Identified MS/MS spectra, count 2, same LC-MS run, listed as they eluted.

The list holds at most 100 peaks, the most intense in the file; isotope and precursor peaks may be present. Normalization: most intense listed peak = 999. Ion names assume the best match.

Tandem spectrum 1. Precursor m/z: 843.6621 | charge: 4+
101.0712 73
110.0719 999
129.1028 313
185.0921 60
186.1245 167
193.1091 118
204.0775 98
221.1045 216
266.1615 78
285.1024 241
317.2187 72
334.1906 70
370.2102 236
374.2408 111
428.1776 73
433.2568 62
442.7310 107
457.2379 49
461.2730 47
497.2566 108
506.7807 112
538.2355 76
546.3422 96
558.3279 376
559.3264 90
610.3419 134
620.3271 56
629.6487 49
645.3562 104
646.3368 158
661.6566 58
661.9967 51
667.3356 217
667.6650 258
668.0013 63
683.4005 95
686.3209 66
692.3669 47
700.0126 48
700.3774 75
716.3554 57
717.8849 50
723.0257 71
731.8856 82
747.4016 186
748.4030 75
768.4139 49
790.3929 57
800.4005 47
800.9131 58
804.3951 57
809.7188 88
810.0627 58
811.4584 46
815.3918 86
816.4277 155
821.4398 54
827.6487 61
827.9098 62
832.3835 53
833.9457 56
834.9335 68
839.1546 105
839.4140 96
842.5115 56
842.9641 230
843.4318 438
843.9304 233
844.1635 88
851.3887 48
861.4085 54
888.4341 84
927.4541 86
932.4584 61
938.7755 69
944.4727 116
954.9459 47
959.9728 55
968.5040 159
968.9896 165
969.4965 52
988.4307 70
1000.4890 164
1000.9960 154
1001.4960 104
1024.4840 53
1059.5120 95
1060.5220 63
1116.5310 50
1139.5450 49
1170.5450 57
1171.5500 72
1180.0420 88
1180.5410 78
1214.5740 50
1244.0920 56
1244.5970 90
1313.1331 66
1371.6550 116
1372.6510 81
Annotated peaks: y3 +KGL at 317.22; y4 +G at 374.24; y5 +S at 461.27; y6 +P at 558.33; y7 +S at 645.36; y9 +GN at 816.43; y10 +Q at 944.47; y11 +D at 1059.51; y14 +PSQ at 1371.66; y14++ at 686.32; y19++ at 954.95; y24++ at 1180.04; y25++ +K at 1244.09; b2 +HM[+15.9949] at 285.10; b4 +IV at 497.26; b5 +I at 610.34; b6 +H at 747.40; b7++ +H at 442.73; b8++ +K at 506.78; b13++ at 731.89; b14++ +H at 800.40; b18++ at 1000.49; b18+++ at 667.34; b22+++ at 809.72; y10-NH3 at 927.45; y12-NH3 at 1170.55; y24-NH3++ at 1171.55; b2-CH4SO at 221.10; b3-CH4SO at 334.19; b4-CH4SO at 433.26; b5-CH4SO at 546.34; b6-CH4SO at 683.40; prec-NH3++++ at 839.15; int PS at 185.09; int KG at 186.12; int HK at 266.16; int PSGK at 370.21; int PSQD at 428.18; Imm-Q at 101.07; Imm-H at 110.07; y6 iso1 at 559.33; b18+++ iso1 at 667.67; b18+++ iso2 at 668.00; b6 iso1 at 748.40; b18++ iso1 at 1001.00; b18++ iso2 at 1001.50; y11 iso1 at 1060.52; y24++ iso1 at 1180.54; y25++ iso1 at 1244.60; y14 iso1 at 1372.65
Best match: HM[+15.9949]IVIHHKGGQAHHGTQNPSQDQGNSPSGKGL selected as M+1 (0.85) or H[+15.9949]MIVIHHKGGQAHHGTQNPSQDQGNSPSGKGL selected as M+1 (0.10)
Too few site-determining ions to place the modification firmly.
Explained intensity: 60%

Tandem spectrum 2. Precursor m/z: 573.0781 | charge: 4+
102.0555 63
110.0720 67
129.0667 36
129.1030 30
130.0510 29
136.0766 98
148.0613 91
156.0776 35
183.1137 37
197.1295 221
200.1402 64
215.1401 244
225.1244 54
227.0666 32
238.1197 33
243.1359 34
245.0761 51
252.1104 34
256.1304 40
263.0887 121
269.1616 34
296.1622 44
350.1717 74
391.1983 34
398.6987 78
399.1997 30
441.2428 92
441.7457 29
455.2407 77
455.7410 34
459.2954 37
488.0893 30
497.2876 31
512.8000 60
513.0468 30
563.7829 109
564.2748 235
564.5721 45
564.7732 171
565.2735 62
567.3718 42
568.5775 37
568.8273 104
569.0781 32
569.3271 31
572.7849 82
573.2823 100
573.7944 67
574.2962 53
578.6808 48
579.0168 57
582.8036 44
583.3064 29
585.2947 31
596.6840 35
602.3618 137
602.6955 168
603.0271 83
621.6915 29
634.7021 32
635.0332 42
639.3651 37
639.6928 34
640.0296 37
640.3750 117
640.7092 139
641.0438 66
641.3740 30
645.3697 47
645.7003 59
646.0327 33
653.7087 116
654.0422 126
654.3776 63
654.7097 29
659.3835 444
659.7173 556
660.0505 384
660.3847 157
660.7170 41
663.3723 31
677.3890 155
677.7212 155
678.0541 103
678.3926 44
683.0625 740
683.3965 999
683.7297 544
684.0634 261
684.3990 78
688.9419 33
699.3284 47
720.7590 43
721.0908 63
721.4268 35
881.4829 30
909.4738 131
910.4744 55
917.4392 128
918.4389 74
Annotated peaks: y2 +HL at 269.16; y9++ at 567.37; y11+++ +NK at 459.30; y14+++ +SRD at 578.68; y15+++ +A at 602.36; y16+++ +N at 640.38; y17+++ +G at 659.38; y18+++ +A at 683.06; y19+++ +L at 720.76; b2 +EL at 243.14; b2-H2O at 225.12; b3-H2O at 296.16; b8-H2O++ at 391.20; a1 at 102.06; a2 at 215.14; prec-H2O++++ at 568.58; prec-NH3++++ at 568.83; Imm-H at 110.07; prec-NH3++++ iso1 at 569.08; prec-NH3++++ iso2 at 569.33; y14+++ iso1 at 579.02; y15+++ iso1 at 602.70; y15+++ iso2 at 603.03; y16+++ iso1 at 640.71; y16+++ iso2 at 641.04; y16+++ iso3 at 641.37; y17+++ iso1 at 659.72; y17+++ iso2 at 660.05; y17+++ iso3 at 660.38; y18+++ iso1 at 683.40; y18+++ iso2 at 683.73; y18+++ iso3 at 684.06; y19+++ iso1 at 721.09; y19+++ iso2 at 721.43
Best match: ELAGNASRDNKKTRIIPRHL (0.99)
Mass error: +0.3 ppm | Explained intensity: 58% | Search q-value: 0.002

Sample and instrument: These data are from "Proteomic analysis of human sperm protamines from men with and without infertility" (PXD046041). The sample material stems from Homo sapiens. Conditions of this sample: material: sperm; extract: acid-extracted protamines, gel bands of protamine 1 and 2. Cleavage enzyme: chymotrypsin. The experiment used Orbitrap Fusion Lumos as its mass spectrometer.